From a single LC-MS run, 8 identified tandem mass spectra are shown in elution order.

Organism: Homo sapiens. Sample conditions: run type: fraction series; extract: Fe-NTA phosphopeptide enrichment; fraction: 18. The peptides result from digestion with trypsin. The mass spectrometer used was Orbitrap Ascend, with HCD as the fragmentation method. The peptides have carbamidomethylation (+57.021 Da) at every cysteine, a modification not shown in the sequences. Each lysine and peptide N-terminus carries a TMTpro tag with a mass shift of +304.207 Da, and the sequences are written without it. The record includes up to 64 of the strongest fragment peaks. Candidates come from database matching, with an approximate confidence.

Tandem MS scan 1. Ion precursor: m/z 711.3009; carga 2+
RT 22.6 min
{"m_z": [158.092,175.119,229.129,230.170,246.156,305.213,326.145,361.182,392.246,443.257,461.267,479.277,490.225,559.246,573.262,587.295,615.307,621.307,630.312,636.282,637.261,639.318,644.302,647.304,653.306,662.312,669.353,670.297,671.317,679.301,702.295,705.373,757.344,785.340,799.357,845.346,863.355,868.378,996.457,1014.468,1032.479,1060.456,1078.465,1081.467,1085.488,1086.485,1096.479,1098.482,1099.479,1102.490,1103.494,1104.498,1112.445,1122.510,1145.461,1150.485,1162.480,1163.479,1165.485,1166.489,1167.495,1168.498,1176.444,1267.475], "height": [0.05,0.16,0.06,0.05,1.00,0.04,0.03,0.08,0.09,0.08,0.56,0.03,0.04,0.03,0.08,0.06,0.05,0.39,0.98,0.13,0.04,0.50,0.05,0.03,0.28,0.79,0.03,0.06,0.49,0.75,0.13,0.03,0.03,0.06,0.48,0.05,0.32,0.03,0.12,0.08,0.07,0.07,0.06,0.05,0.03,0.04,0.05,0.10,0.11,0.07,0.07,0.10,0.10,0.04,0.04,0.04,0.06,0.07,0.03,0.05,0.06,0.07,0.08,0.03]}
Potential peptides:
- SS[Phospho]PEM[Oxidation]EDAR (99%)
Calculated monoisotopic mass: 1420.5866 Da | Precursor error: +0.4 ppm | Protein match: Msx2-interacting protein (SPEN, Q96T58) | Residues: 1005-1013 | Taxon: Homo sapiens
Assignments: 158.092 y1-NH3, 175.119 y1, 229.129 y2-NH3, 246.156 y2, 305.213 intact tag, 361.182 y3, 392.246 b1, 461.267 b2-H3PO4, 490.225 y4, 559.246 b2, 573.262 y5-CH4SO, 637.261 y5, 662.312 p-H3PO4++, 679.301 p-CH4SO++, 702.295 p-H2O++, 757.344 a4, 785.340 b4, 799.357 y7-CH4SO, 845.346 y7-H2O, 863.355 y7, 868.378 b5-CH4SO, 1078.465 b7-H3PO4, 1112.445 b7-CH4SO, 1176.444 b7

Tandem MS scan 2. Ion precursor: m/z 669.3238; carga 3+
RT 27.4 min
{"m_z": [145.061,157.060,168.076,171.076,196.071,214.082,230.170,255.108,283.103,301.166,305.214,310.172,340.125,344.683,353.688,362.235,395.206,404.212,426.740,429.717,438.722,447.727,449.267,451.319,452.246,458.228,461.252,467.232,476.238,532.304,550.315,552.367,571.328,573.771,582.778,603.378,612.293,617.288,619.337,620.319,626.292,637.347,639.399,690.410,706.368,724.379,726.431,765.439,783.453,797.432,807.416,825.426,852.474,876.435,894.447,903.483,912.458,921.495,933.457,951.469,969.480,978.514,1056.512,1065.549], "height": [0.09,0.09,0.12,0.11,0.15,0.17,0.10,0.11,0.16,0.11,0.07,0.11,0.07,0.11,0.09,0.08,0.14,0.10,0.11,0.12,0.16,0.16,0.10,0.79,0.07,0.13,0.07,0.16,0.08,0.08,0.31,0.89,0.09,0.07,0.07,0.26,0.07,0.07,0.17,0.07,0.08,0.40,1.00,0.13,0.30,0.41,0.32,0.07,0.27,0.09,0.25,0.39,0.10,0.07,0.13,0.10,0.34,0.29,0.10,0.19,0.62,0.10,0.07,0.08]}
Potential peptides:
- GSTSSTSGSS[Phospho]GSSTK (98%)
Calculated monoisotopic mass: 2004.9498 Da | Precursor error: -0.1 ppm | Protein match: SAFB-like transcription modulator (SLTM, Q9NWH9) | Residues: 370-384 | Taxon: Homo sapiens
Assignments: 145.061 SG internal, 305.214 intact tag, 362.235 b1, 426.740 y6-H3PO4++, 449.267 b2, 451.319 y1, 532.304 b3-H2O, 550.315 b3, 552.367 y2, 619.337 b4-H2O, 637.347 b4, 639.399 y3, 706.368 b5-H2O, 724.379 b5, 726.431 y4, 765.439 y5-H2O, 783.453 y5, 797.432 a6, 807.416 b6-H2O, 825.426 b6, 852.474 y6-H3PO4, 894.447 b7-H2O, 912.458 b7, 951.469 b8-H2O, 969.480 b8, 1056.512 b9

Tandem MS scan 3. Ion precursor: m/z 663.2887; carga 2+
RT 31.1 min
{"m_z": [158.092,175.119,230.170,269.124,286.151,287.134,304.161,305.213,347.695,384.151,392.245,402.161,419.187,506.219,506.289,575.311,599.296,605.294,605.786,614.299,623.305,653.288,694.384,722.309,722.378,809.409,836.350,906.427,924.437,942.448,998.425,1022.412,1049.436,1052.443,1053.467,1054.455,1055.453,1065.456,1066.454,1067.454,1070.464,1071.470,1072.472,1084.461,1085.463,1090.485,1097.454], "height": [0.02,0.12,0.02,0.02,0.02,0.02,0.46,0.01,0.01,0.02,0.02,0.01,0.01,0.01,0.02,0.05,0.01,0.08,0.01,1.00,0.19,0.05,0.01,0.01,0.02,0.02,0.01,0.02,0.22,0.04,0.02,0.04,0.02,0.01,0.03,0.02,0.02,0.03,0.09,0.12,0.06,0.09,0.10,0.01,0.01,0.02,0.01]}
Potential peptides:
- SNS[Phospho]FSDER (99%)
Calculated monoisotopic mass: 1324.5621 Da | Precursor error: +0.6 ppm | Protein match: Neuroblast differentiation-associated protein AHNAK (AHNAK, Q09666) | Residues: 5780-5787 | Taxon: Homo sapiens
Assignments: 158.092 y1-NH3, 175.119 y1, 286.151 y2-H2O, 287.134 y2-NH3, 304.161 y2, 305.213 intact tag, 392.245 b1, 402.161 y3-NH3, 419.187 y3, 506.219 y4, 506.289 b2, 575.311 b3-H3PO4, 614.299 p-H3PO4++, 653.288 y5, 722.309 y6-H3PO4, 722.378 b4-H3PO4, 809.409 b5-H3PO4, 836.350 y7-H3PO4, 924.437 b6-H3PO4, 1022.412 b6

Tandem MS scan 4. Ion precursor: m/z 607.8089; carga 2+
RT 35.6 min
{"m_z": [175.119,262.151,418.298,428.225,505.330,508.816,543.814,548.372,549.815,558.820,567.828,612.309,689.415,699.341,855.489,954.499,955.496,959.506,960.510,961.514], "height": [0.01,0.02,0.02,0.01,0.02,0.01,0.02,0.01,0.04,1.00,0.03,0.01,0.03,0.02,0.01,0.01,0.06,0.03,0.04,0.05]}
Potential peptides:
- LSPSPS[Phospho]SR (90%)
Calculated monoisotopic mass: 1213.6029 Da | Precursor error: +0.3 ppm
Assignments: 175.119 y1, 262.151 y2, 418.298 b1, 428.225 y4-H3PO4, 505.330 b2, 558.820 p-H3PO4++, 612.309 y6-H3PO4, 689.415 b4, 699.341 y7-H3PO4, 855.489 b6-H3PO4

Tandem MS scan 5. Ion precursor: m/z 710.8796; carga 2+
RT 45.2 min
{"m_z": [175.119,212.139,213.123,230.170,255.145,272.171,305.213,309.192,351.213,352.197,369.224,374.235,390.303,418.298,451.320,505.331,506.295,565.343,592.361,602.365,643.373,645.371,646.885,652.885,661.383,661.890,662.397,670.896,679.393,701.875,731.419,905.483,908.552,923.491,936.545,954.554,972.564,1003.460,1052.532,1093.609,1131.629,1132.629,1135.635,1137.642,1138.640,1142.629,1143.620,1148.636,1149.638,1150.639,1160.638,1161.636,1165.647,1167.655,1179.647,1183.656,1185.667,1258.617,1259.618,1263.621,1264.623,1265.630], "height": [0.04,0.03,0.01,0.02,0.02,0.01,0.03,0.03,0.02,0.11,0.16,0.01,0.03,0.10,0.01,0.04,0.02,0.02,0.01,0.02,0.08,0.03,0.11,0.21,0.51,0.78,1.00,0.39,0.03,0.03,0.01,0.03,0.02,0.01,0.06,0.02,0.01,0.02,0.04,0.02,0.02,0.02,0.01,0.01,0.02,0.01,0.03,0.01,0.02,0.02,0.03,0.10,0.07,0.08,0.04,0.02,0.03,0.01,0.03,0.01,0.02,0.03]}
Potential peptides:
- LSSS[Phospho]PPVPPR (99%)
Calculated monoisotopic mass: 1419.7448 Da | Precursor error: -0.1 ppm | Protein match: GRB2-associated and regulator of MAPK protein 2 (GAREM2, Q75VX8) | Residues: 500-509 | Taxon: Homo sapiens
Assignments: 175.119 y1, 255.145 y2-NH3, 272.171 y2, 305.213 intact tag, 351.213 y3-H2O, 352.197 y3-NH3, 369.224 y3, 390.303 a1, 418.298 b1, 505.331 b2, 565.343 y5, 592.361 b3, 645.371 y6-NH3, 661.383 b4-H3PO4, 661.890 p-H3PO4++, 662.397 y6, 701.875 p-H2O++, 731.419 y7-H3PO4, 905.483 y9-H3PO4, 954.554 b7-H3PO4, 1003.460 y9, 1052.532 b7

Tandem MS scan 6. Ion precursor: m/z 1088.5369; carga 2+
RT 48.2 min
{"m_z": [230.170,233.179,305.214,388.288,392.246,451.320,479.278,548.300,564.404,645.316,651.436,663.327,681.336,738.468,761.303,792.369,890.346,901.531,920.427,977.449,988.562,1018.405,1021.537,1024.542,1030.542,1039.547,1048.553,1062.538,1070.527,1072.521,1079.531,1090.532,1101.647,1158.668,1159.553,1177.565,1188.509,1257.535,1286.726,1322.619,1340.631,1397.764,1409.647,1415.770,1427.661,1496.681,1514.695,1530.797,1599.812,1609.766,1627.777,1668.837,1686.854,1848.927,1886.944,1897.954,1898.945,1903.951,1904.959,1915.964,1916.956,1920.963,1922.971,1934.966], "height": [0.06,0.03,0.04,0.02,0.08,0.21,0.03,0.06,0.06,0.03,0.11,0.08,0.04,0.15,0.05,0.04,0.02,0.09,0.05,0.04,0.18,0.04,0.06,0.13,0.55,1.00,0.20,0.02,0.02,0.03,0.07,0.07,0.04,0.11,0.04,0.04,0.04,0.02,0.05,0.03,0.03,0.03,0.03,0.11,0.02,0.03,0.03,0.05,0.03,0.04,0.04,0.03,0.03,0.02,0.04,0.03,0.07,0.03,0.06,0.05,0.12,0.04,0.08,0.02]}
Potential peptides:
- SSS[Phospho]DEQGLSYSSLK (98%)
Calculated monoisotopic mass: 2175.0594 Da | Precursor error: -0.0 ppm | Protein match: Interleukin-1 receptor accessory protein (IL1RAP, Q9NPH3) | Residues: 555-568 | Taxon: Homo sapiens
Assignments: 305.214 intact tag, 392.246 b1, 451.320 y1, 479.278 b2, 548.300 b3-H3PO4, 564.404 y2, 651.436 y3, 663.327 b4-H3PO4, 738.468 y4, 761.303 b4, 792.369 b5-H3PO4, 890.346 b5, 901.531 y5, 920.427 b6-H3PO4, 977.449 b7-H3PO4, 988.562 y6, 1018.405 b6, 1039.547 p-H3PO4++, 1079.531 p-H2O++, 1090.532 b8-H3PO4, 1101.647 y7, 1158.668 y8, 1177.565 b9-H3PO4, 1188.509 b8, 1257.535 b9-H2O, 1286.726 y9, 1340.631 b10-H3PO4, 1397.764 y10-H2O, 1415.770 y10, 1427.661 b11-H3PO4, 1514.695 b12-H3PO4, 1530.797 y11, 1599.812 y12-H3PO4, 1627.777 b13-H3PO4, 1686.854 y13-H3PO4

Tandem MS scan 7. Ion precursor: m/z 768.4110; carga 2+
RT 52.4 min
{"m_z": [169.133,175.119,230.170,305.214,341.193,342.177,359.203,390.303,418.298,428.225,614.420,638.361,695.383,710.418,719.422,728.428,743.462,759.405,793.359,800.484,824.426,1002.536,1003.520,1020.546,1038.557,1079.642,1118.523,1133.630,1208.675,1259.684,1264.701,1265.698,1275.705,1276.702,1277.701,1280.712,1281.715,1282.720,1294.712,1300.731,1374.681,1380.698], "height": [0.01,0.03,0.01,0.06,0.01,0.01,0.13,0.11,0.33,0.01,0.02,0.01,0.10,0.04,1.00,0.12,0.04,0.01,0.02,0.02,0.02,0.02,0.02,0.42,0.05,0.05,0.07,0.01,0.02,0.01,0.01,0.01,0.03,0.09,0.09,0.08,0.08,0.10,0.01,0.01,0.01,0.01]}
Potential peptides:
- IPVEGPLS[Phospho]PSR (99%)
Calculated monoisotopic mass: 1534.8081 Da | Precursor error: -0.4 ppm | Protein match: B-cell CLL/lymphoma 9 protein (BCL9, O00512) | Residues: 680-690 | Taxon: Homo sapiens
Assignments: 175.119 y1, 305.214 intact tag, 341.193 y3-H2O, 342.177 y3-NH3, 359.203 y3, 390.303 a1, 418.298 b1, 428.225 y4-H3PO4, 614.420 b3, 638.361 y6-H3PO4, 695.383 y7-H3PO4, 719.422 p-H3PO4++, 743.462 b4, 759.405 p-H2O++, 793.359 y7, 800.484 b5, 824.426 y8-H3PO4, 1020.546 y10-H3PO4, 1079.642 b8-H3PO4, 1118.523 y10

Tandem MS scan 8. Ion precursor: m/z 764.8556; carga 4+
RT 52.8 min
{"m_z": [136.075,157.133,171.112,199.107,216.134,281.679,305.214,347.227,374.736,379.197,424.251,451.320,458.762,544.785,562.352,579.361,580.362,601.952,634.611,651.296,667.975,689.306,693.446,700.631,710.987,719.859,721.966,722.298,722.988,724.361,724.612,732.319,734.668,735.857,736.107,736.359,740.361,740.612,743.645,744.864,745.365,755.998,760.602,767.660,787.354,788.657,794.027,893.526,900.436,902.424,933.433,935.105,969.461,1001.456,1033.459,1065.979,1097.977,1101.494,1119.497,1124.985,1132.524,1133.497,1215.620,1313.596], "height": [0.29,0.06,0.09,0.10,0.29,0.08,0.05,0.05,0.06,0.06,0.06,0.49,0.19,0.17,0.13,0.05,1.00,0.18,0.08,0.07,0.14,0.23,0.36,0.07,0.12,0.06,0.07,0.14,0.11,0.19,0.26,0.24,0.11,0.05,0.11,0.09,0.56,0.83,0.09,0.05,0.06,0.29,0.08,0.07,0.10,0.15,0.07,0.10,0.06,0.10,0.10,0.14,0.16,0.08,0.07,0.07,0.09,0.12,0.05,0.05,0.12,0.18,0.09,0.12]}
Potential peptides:
- RESVAS[Phospho]GDDRAEEDM[Oxidation]DEAIEK (95%)
Calculated monoisotopic mass: 3055.3938 Da | Precursor error: -0.2 ppm | Protein match: Microtubule-associated protein 1B (MAP1B, P46821) | Residues: 990-1010 | Taxon: Homo sapiens
Assignments: 171.112 VA internal, 281.679 y2-H2O++, 305.214 intact tag, 347.227 y3++, 424.251 b5++, 451.320 y1, 458.762 b6-H3PO4++, 544.785 b8-H3PO4++, 562.352 y2-H2O, 580.362 y2, 634.611 b14+++, 693.446 y3, 721.966 b16+++, 722.298 b16+++ M+1, 740.361 p-H3PO4++++, 740.612 p-H3PO4++++ M+1, 760.602 p-NH3++++, 788.657 b18+++, 893.526 y5, 902.424 b14-H3PO4++, 1033.459 b16-H3PO4++, 1097.977 b17-H3PO4++, 1133.497 b18-H3PO4++